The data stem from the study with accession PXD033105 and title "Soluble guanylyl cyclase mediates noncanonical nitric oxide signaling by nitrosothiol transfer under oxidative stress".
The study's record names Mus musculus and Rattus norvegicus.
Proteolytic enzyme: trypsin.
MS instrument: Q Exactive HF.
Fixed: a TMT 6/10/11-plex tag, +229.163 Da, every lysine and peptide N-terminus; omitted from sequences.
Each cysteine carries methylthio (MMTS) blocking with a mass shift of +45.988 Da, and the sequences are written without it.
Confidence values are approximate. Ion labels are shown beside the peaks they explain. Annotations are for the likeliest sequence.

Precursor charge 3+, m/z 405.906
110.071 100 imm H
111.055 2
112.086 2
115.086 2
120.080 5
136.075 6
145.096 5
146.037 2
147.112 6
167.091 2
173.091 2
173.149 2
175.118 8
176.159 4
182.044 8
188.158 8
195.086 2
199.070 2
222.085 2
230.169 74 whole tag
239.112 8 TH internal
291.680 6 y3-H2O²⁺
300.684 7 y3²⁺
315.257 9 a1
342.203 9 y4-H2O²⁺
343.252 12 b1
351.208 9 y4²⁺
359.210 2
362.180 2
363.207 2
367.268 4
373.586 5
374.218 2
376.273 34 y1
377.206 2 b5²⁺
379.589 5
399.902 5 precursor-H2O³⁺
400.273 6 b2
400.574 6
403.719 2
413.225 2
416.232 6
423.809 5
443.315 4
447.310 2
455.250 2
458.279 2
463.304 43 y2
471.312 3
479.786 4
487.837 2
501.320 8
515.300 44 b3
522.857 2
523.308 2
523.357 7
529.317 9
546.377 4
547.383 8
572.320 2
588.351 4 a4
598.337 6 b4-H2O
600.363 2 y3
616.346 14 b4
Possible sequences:
#1 IGDTHSK (possible, 50%)
#2 LGDTHSK (possible, 50%)
I/L variants: identical fragment masses.
Observed mass: 1214.696 Da